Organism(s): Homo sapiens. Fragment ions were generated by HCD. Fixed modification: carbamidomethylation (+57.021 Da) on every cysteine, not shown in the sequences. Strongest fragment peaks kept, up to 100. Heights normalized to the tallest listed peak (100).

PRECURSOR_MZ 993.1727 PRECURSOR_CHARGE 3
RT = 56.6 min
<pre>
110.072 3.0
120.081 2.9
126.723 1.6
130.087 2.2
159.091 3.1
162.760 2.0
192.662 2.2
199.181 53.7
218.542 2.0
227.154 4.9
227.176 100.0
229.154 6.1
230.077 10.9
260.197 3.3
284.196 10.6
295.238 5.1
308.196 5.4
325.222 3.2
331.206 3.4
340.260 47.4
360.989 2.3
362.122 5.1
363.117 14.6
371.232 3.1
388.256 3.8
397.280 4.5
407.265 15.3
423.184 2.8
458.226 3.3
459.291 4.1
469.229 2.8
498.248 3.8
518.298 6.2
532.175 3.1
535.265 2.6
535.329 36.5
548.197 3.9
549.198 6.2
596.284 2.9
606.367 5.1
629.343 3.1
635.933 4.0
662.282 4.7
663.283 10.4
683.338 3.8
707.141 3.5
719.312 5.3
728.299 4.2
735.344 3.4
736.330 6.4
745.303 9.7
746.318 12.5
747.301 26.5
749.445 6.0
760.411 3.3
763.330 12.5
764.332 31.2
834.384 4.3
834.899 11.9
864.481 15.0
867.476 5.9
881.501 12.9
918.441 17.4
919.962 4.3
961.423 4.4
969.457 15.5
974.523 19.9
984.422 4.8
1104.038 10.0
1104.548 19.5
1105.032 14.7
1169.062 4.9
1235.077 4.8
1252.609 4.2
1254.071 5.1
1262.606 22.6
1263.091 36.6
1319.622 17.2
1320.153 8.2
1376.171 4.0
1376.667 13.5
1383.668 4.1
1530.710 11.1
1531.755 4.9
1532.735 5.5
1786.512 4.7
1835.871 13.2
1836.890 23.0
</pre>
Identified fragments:
110.072: H immonium
120.081: F immonium
130.087: y1-17
199.181: a2
227.176: b2
260.197: y2
284.196: internal-LIG
340.260: b3
371.232: y3-17
388.256: y3
397.280: internal-LLIG
459.291: y4
606.367: y5
834.384: y13^2
867.476: y7
918.441: y15^2
1104.038: y19^2
1104.548: y19^2+i
1252.609: y10
1254.071: y22-17^2
1262.606: y22^2
1530.710: y12
1835.871: y15
1836.890: b17-17
Best hit: LLLIGMEGNVTPAHYDEQQNFFAQIK at M+1
Assignment confidence: about even, 55%
Not ruled out: LLLIGMEGN[Deamidated]VTPAHYDEQQNFFAQIK [less likely, 35%]
The extra dalton could be deamidation or an isotope peak.
Source protein: Hypoxia-inducible factor 1-alpha inhibitor (HIF1AN, Q9NWT6)
Neutral mass: 2976.496 Da (M+1 peak)